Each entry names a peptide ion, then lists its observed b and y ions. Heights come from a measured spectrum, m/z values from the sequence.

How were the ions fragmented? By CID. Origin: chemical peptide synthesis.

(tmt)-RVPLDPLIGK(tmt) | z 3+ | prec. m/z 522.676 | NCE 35
405.755 , 100 = b5++
433.297 , 4 = y2+
510.824 , 3 = b7++
546.381 , 3 = y3+
567.366 , 3 = b8++
756.518 , 32 = y5+

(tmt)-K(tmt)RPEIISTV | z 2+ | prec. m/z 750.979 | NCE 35
485.316 , 97 = b4++
532.334 , 3 = y5+
541.858 , 51 = b5++
587.428 , 11 = b1+
598.400 , 86 = b6++
641.916 , 71 = b7++
661.377 , 23 = y6+
692.440 , 100 = b8++
743.529 , 40 = b2+
914.531 , 9 = y8+
969.625 , 9 = b4+
1082.709 , 6 = b5+
1195.793 , 9 = b6+
1282.825 , 3 = b7+

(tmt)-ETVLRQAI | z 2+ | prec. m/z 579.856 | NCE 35
203.139 , 3 = y2+
331.198 , 16 = y3+
359.213 , 25 = b1+
400.753 , 13 = y7++
414.761 , 100 = b5++
460.260 , 18 = b2+
478.790 , 47 = b6++
487.299 , 20 = y4+
514.309 , 41 = b7++
559.329 , 74 = b3+
600.383 , 11 = y5+
672.413 , 63 = b4+
699.451 , 14 = y6+
800.499 , 48 = y7+
828.514 , 13 = b5+
956.573 , 1 = b6+
1027.610 , 1 = b7+

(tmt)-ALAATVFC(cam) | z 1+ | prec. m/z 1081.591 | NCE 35
414.291 , 38 = b2+
485.328 , 58 = b3+
556.366 , 73 = b4+
657.413 , 90 = b5+
668.307 , 2 = y6+
756.482 , 100 = b6+
903.550 , 43 = b7+

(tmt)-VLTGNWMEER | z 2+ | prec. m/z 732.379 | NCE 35
304.162 , 48 = y2+
329.239 , 53 = b1+
433.204 , 4 = y3+
442.323 , 37 = b2+
461.198 , 1 = y7++
511.722 , 3 = y8++
543.370 , 22 = b3+
564.245 , 7 = y4+
568.264 , 9 = y9++
600.392 , 10 = b4+
714.435 , 46 = b5+
750.324 , 10 = y5+
864.367 , 8 = y6+
900.514 , 44 = b6+
921.388 , 41 = y7+
1022.436 , 62 = y8+
1031.555 , 33 = b7+
1135.520 , 100 = y9+
1160.597 , 74 = b8+
1289.640 , 33 = b9+

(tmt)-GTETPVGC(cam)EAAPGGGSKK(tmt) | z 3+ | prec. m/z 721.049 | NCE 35
376.276 , 5 = y1+
430.264 , 9 = y7++
465.782 , 2 = y8++
501.301 , 2 = y9++
504.371 , 3 = y2+
517.282 , 2 = b3+
565.822 , 1 = y10++
591.403 , 67 = y3+
618.330 , 5 = b4+
645.837 , 7 = y11++
648.424 , 3 = y4+
674.348 , 6 = y12++
705.446 , 100 = y5+
762.467 , 2 = y6+
814.451 , 3 = b6+
822.932 , 3 = y15++
859.520 , 10 = y7+
871.472 , 3 = b7+
887.454 , 57 = y16++
893.436 , 2 = b17++
930.557 , 2 = y8+
937.978 , 5 = y17++
1001.594 , 8 = y9+
1031.503 , 1 = b8+
1302.620 , 2 = b11+

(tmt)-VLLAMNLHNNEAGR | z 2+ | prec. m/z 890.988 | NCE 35
303.178 , 9 = y3+
329.239 , 83 = b1+
432.220 , 6 = y4+
442.323 , 100 = b2+
546.263 , 11 = y5+
555.407 , 69 = b3+
578.270 , 3 = y10++
613.788 , 3 = y11++
618.360 , 11 = b9++
626.444 , 69 = b4+
660.306 , 37 = y6+
670.330 , 3 = y12++
675.382 , 14 = b10++
726.872 , 14 = y13++
739.903 , 20 = b11++
757.484 , 100 = b5+
775.422 , 23 = b12++
797.365 , 63 = y7+
803.932 , 20 = b13++
871.527 , 43 = b6+
910.449 , 23 = y8+
984.611 , 57 = b7+
1024.492 , 54 = y9+
1121.670 , 26 = b8+
1155.532 , 63 = y10+
1226.569 , 86 = y11+
1235.713 , 9 = b9+
1339.654 , 54 = y12+
1349.756 , 6 = b10+
1452.738 , 63 = y13+
1478.799 , 11 = b11+
1549.836 , 6 = b12+
1606.857 , 11 = b13+

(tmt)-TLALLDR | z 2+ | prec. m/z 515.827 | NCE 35
175.119 , 40 = y1+
290.146 , 2 = y2+
331.218 , 11 = b1+
403.230 , 2 = y3+
444.302 , 23 = b2+
587.351 , 10 = y5+
628.423 , 40 = b4+
700.435 , 14 = y6+
741.507 , 24 = b5+
856.534 , 100 = b6+